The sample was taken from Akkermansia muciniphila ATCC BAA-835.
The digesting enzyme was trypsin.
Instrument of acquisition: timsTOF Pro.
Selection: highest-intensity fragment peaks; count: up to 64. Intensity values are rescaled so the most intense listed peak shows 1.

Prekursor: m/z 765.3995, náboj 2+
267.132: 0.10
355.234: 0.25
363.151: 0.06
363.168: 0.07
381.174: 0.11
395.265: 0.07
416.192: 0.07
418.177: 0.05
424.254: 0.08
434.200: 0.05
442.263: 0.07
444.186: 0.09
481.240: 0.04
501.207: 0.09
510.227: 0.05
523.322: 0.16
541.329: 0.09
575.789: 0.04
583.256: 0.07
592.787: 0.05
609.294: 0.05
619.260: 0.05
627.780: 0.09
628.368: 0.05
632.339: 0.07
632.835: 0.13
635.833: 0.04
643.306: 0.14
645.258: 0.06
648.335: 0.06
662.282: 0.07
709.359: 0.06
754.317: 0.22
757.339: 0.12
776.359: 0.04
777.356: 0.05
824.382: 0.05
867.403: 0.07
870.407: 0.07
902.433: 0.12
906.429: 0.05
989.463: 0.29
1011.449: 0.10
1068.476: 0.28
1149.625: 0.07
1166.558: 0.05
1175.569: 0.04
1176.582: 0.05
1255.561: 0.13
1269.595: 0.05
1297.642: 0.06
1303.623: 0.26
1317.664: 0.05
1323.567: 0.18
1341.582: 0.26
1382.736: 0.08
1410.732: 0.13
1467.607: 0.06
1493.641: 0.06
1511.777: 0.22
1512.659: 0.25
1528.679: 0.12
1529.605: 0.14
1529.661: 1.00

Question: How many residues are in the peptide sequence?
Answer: Its length is 14 residues.

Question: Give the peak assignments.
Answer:
y(2)	267.132
y(3)	381.174
y(8)	902.433
y(9)	989.463
y(11)	1175.569
y(12)	1303.623
b(3)	355.234
b(4)	442.263
b(5)	541.329
b(6)	628.368
b(11)	1149.625
b(12)(2+)	632.339
b(13)	1410.732
y(3)-H2O	363.168
y(12)-H2O(2+)	643.306
b(4)-H2O	424.254
b(5)-H2O	523.322
a(13)	1382.736
y(11) isotope	1176.582

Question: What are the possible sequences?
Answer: IIQSVSGEHVVNFT
ID confidence: confident, 99%

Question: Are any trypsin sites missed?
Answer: None.

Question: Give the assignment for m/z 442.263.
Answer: It is b(4) at m/z 442.263: the first 4 residues (IIQS), charge 1+.

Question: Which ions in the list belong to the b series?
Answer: b3, b4, b5, b6, b11, b12 and b13.